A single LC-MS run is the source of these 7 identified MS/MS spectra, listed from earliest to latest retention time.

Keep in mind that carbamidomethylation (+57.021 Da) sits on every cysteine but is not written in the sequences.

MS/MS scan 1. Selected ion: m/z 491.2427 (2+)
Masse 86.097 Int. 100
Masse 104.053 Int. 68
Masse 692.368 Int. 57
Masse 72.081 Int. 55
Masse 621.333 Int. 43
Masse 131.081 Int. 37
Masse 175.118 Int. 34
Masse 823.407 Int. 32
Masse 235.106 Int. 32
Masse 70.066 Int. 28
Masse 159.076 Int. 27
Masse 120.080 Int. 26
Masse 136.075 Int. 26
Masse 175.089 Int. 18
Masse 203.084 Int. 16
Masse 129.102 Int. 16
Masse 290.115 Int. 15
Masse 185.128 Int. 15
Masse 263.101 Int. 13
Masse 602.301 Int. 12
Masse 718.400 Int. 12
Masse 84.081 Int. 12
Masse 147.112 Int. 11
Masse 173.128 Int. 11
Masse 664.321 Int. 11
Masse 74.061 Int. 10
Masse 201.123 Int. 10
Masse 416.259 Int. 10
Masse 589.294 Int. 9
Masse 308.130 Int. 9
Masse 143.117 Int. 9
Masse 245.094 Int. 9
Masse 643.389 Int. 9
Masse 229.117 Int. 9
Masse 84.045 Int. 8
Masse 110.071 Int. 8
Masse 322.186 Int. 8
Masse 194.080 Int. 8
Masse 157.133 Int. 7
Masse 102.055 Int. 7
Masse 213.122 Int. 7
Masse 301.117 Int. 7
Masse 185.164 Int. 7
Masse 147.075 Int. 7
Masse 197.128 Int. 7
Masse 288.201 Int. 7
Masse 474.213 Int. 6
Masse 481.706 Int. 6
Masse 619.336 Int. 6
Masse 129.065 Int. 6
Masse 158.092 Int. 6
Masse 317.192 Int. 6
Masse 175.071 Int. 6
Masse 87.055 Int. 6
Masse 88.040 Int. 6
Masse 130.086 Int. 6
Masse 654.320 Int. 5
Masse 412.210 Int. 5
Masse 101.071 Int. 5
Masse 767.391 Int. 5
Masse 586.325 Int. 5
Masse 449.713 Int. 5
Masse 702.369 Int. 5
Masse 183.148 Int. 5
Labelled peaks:
  175.118 y1 +R
  322.186 y2 +F
  621.333 y5 +EGL
  692.368 y6 +A
  823.407 y7 +M
  412.210 y7++
  159.076 b2 +SA
  290.115 b3 +M
  158.092 y1-NH3
  131.081 a2
  175.089 internal AM-CO
  203.084 internal AM
  84.045 imm(E-H2O)
  86.097 imm(L/I)
  102.055 imm(E)
  104.053 imm(M)
  120.080 imm(F)
Proposed sequence: SAMAEGLFR 0.98
Formula: C42H68N12O13S | Error: -4.2 ppm | Intensity explained: 51% | Observed mass: 980.471 Da

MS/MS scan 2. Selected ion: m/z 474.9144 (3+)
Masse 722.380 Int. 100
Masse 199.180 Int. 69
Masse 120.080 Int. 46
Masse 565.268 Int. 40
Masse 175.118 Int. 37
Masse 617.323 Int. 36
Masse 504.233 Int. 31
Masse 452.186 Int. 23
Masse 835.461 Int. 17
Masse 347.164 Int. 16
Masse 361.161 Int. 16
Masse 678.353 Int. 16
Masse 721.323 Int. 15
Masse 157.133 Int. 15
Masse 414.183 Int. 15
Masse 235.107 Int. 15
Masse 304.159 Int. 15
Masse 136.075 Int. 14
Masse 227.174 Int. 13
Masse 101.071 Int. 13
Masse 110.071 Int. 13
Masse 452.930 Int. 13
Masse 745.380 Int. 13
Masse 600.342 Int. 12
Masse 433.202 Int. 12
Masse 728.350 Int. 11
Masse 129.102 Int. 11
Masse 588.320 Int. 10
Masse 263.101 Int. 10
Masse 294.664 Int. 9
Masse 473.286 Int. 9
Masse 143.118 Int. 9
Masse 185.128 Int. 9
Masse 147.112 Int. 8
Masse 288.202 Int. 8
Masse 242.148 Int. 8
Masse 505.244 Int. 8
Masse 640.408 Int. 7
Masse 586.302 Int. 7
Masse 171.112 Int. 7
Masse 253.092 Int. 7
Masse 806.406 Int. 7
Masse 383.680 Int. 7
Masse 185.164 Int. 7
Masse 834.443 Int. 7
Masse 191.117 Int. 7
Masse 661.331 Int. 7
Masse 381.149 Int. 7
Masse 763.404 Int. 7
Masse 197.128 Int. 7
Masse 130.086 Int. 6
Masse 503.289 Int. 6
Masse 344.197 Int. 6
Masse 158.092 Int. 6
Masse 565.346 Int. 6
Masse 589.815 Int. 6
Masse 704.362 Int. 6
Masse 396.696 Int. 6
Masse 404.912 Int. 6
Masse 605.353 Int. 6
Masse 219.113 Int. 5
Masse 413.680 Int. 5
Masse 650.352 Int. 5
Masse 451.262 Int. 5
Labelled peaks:
  175.118 y1 +R
  304.159 y2 +E
  433.202 y3 +E
  504.233 y4 +A
  617.323 y5 +L
  745.380 y6 +Q
  253.092 b2 +DH
  381.149 b3 +Q
  452.186 b4 +A
  565.268 b5 +L
  678.353 b6 +L
  806.406 b7 +Q
  158.092 y1-NH3
  728.350 y6-NH3
  661.331 b6-NH3
  101.071 imm(Q)
  110.071 imm(H)
Proposed sequence: DHQALLQLAEER 0.99
Formula: C60H99N19O21 | Error: -3.5 ppm | Intensity explained: 32% | Observed mass: 1421.721 Da

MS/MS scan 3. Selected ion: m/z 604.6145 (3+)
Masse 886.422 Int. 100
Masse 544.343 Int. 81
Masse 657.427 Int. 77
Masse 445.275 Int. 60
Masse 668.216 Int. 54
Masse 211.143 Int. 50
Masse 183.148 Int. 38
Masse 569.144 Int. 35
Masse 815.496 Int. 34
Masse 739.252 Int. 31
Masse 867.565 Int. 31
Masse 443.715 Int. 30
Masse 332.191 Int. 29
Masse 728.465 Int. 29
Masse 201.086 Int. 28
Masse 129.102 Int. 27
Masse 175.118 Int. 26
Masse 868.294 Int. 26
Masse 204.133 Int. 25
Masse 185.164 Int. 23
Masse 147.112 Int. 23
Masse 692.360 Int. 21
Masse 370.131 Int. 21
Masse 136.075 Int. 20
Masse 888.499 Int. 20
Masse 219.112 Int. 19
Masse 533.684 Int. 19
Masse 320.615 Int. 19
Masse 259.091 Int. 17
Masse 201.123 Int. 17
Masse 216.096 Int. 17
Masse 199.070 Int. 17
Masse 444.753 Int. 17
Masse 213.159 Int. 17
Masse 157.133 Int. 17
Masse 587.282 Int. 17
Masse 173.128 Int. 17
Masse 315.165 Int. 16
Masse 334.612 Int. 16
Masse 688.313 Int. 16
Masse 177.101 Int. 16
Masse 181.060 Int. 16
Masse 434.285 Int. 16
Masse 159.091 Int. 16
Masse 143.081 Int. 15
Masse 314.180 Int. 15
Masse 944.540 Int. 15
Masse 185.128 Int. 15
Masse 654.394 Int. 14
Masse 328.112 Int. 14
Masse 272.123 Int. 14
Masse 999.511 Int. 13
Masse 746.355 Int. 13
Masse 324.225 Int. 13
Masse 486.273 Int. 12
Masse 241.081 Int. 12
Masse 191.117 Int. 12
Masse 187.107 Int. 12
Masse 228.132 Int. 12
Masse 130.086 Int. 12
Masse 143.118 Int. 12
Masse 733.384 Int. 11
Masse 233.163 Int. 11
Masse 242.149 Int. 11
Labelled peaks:
  147.112 y1 +K
  204.133 y2 +G
  332.191 y3 +Q
  445.275 y4 +L
  544.343 y5 +V
  657.427 y6 +I
  728.465 y7 +A
  815.496 y8 +S
  944.540 y9 +E
  569.144 b4
  668.216 b5 +V
  739.252 b6 +A
  868.294 b7 +E
  129.102 y1-H2O
  130.086 y1-NH3
  187.107 y2-NH3
  314.180 y3-H2O
  315.165 y3-NH3
Proposed sequence: CTCM[Oxidation]VAEESAIVLQGK 0.99
Formula: C73H126N20O27S3 | Error: -2.6 ppm | Intensity explained: 40% | Observed mass: 1810.822 Da

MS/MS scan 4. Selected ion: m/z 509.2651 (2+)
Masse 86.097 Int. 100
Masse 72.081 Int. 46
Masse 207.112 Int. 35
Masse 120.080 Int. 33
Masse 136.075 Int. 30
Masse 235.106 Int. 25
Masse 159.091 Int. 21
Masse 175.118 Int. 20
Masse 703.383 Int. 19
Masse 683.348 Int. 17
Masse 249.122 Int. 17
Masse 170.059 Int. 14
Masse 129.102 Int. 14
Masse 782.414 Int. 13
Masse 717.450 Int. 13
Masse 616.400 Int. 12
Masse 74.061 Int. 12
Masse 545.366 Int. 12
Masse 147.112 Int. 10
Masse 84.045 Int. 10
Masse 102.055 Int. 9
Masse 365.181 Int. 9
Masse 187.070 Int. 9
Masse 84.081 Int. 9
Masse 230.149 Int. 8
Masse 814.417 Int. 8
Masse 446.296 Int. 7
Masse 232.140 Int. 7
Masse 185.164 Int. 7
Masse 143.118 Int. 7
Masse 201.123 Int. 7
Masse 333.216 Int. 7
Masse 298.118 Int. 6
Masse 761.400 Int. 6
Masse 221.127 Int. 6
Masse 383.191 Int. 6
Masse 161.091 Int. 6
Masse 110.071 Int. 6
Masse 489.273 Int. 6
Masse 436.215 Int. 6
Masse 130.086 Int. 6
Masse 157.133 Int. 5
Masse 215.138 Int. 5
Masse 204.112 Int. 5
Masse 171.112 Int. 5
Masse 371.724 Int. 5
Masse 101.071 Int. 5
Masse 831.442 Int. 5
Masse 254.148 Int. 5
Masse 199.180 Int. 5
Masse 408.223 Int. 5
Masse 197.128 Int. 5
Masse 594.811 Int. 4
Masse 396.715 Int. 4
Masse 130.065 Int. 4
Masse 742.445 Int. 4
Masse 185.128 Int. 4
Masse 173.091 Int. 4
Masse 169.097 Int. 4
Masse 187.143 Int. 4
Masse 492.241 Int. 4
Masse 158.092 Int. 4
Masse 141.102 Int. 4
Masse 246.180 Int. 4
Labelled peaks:
  175.118 y1 +R
  703.383 y5
  831.442 y6 +Q
  158.092 y1-NH3
  814.417 y6-NH3
  298.118 b2-NH3
  74.061 imm(T)
  84.045 imm(Q-NH3)
  86.097 imm(L/I)
  101.071 imm(Q)
  159.091 imm(W)
Proposed sequence: WQTWLQR 0.98
Formula: C48H68N14O11 | Error: -3.5 ppm | Intensity explained: 29% | Observed mass: 1016.516 Da
Probable co-eluting peptide: EGLTAVLSVK, charge 2, m/z 508.80; its peaks: y1 147.112, b2 187.070, y2 246.180, y3 333.216, y4 446.296, y5 545.366, y6 616.400, y7 717.450

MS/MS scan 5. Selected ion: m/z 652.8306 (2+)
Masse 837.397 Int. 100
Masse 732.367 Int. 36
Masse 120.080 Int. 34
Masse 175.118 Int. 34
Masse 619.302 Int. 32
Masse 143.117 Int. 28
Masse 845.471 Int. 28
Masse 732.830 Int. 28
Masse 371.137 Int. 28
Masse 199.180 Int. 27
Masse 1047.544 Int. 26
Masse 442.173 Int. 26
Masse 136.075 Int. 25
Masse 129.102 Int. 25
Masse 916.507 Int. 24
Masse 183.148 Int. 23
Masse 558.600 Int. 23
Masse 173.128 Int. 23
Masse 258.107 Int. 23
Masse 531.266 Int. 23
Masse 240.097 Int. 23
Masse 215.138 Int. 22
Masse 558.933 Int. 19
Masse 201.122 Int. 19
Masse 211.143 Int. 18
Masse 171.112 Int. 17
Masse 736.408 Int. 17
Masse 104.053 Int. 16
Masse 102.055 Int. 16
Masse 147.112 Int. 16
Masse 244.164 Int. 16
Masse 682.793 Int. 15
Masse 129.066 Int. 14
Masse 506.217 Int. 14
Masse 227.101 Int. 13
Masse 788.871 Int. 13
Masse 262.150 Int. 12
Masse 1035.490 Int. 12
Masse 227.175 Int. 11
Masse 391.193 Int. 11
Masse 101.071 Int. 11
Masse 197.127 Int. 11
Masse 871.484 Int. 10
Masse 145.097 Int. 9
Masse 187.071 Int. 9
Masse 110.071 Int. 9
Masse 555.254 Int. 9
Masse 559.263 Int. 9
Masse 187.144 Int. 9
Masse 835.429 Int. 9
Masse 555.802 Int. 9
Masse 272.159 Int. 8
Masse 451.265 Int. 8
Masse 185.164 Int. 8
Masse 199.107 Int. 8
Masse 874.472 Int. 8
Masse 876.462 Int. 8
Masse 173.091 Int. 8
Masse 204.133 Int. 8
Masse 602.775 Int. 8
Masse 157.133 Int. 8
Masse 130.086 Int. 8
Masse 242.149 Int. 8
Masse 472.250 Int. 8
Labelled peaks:
  175.118 y1 +R
  262.150 y2 +S
  391.193 y3 +E
  506.217 y4 +D
  619.302 y5 +L
  845.471 y7 +LL
  916.507 y8 +A
  1047.544 y9 +M
  258.107 b2 +EQ
  240.097 b2-H2O
  371.137 b3-H2O
  442.173 b4-H2O
  555.254 b5-H2O
  102.055 a1
  101.071 imm(Q)
  104.053 imm(M)
Proposed sequence: EQMALLLDESR 0.99
Formula: C54H93N15O20S | Error: +1.9 ppm | Intensity explained: 29% | Observed mass: 1303.647 Da

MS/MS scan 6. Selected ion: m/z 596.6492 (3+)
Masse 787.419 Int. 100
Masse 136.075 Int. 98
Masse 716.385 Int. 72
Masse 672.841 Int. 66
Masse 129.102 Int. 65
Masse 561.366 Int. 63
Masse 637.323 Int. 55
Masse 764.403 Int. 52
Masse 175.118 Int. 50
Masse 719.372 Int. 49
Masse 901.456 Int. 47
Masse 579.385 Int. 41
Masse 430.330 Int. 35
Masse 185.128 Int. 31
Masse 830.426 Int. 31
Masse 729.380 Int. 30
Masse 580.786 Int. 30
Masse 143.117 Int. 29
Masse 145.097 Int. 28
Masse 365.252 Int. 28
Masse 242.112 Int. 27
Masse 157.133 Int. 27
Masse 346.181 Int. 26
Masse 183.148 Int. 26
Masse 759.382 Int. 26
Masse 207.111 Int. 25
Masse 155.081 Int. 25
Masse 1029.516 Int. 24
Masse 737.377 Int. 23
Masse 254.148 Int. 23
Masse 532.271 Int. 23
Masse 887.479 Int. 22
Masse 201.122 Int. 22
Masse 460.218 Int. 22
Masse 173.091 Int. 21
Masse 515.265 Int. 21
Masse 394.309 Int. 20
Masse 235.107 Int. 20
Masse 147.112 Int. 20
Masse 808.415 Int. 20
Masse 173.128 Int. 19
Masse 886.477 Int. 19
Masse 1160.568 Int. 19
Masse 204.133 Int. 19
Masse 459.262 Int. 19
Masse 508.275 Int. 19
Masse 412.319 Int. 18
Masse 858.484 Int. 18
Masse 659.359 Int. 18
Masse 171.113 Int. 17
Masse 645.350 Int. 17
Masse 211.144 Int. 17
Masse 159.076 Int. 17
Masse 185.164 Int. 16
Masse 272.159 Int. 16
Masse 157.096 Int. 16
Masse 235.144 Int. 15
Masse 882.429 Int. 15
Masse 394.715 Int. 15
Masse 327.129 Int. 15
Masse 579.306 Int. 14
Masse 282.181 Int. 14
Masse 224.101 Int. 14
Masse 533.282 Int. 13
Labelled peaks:
  175.118 y1 +R
  346.181 y3 +GN
  459.262 y4 +L
  759.382 y6 +YH
  830.426 y7 +A
  901.456 y8 +A
  1029.516 y9 +Q
  515.265 y9++
  1160.568 y10 +M
  580.786 y10++
  637.323 y11++ +L
  672.841 y12++ +A
  729.380 y13++ +L
  808.415 y15++ +SA
  173.091 b2 +AT
  887.479 b9
  579.306 y5-NH3
  155.081 b2-H2O
  242.112 b3-H2O
  145.097 a2
  254.148 internal SAL-H2O
  272.159 internal SAL
  136.075 imm(Y)
Proposed sequence: ATSALALMQAAYHLGNR 0.90
Formula: C77H126N24O23S | Error: +6.1 ppm | Intensity explained: 40% | Observed mass: 1786.926 Da

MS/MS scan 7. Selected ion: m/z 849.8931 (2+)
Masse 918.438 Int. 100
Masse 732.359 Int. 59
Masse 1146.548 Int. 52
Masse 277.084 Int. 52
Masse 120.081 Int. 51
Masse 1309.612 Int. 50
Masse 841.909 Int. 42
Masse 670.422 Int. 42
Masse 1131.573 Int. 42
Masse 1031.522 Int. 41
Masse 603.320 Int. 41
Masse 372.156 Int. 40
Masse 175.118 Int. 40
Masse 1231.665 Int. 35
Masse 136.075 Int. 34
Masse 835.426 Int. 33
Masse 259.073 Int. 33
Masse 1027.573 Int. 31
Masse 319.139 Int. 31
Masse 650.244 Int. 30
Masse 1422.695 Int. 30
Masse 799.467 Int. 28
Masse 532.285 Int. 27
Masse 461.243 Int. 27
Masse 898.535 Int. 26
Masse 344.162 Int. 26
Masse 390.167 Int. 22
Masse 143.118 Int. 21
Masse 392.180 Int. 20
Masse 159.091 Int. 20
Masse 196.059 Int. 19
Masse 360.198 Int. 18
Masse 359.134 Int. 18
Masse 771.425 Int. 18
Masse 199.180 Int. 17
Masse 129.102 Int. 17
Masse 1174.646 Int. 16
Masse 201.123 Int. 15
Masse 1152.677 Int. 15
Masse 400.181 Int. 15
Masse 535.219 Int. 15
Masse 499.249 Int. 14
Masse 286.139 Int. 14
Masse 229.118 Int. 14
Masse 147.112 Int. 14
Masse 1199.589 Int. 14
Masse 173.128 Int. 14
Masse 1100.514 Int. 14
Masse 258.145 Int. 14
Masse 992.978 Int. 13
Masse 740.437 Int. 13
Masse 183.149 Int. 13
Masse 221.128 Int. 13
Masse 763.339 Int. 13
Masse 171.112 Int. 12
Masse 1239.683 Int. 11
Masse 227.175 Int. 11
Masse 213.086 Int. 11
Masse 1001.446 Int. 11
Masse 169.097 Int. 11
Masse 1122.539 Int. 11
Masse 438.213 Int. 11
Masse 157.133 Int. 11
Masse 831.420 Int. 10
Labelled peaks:
  175.118 y1 +R
  360.198 y3 +GQ
  461.243 y4 +T
  532.285 y5 +A
  603.320 y6 +A
  732.359 y7 +E
  918.438 y8 +W
  1031.522 y9 +L
  1146.548 y10 +D
  1309.612 y11 +Y
  1422.695 y12 +I
  277.084 b2 +EM[Oxidation]
  390.167 b3 +I
  213.086 b2-CH4SO
  259.073 b2-H2O
  372.156 b3-H2O
  535.219 b4-H2O
  650.244 b5-H2O
  201.123 internal DL-CO
  229.118 internal DL
  392.180 internal IYD
  136.075 imm(Y)
  159.091 imm(W)
Proposed sequence: EM[Oxidation]IYDLWEAATGQR 0.99
Formula: C74H111N19O25S | Error: -0.2 ppm | Intensity explained: 50% | Observed mass: 1697.772 Da

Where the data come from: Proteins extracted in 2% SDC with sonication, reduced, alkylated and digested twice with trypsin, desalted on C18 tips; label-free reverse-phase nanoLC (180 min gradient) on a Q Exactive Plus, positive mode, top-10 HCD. Sample conditions: organism: Synechococcus; treatment: cyanophage infection. Proteins were cut into peptides with trypsin. For these spectra the fragmentation method was HCD.